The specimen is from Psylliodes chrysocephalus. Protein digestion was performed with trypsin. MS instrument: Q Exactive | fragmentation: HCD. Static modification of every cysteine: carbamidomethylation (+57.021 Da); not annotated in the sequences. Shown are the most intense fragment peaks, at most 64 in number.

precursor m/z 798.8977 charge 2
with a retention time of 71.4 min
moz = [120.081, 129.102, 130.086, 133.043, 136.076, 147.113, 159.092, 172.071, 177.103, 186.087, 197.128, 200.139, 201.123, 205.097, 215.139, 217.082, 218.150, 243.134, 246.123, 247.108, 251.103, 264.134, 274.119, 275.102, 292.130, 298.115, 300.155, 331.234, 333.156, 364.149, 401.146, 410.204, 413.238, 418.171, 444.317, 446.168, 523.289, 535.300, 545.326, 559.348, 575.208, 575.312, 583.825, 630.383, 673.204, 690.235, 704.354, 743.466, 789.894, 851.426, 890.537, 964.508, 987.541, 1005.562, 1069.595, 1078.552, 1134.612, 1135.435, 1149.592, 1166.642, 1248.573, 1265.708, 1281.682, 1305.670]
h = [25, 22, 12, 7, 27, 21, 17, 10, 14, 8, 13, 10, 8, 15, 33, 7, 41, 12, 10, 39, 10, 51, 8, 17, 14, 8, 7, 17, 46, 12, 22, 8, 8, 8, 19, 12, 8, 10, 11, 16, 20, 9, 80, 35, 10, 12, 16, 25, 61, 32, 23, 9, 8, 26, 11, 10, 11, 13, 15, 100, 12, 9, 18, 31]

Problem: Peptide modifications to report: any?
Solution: No modification to report.

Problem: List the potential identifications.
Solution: QYGNEDFLADLIAK
Assignment confidence: high

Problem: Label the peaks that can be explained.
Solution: 120.081 imm F, 129.102 y1-H2O, 130.086 y1-NH3, 136.076 imm Y, 147.113 y1, 172.071 int. GN, 200.139 y2-H2O, 201.123 y2-NH3, 218.150 y2, 264.134 a2, 274.119 b2-H2O, 275.102 b2-NH3, 292.130 b2, 300.155 int. LAD, 331.234 y3, 413.238 int. LADL, 444.317 y4, 446.168 b4-NH3, 559.348 y5, 575.208 b5-NH3, 630.383 y6, 690.235 b6-NH3, 743.466 y7, 789.894 precursor-H2O 2+, 890.537 y8, 1005.562 y9, 1134.612 y10, 1305.670 y12

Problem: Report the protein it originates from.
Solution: T-complex protein 1 subunit theta (PSYICH_LOCUS4085, A0A9P0CHY5), residues 172 to 185.

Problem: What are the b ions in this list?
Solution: b2.

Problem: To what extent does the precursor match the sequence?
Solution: Error in ppm: -1.4 (calculated m/z 798.8988).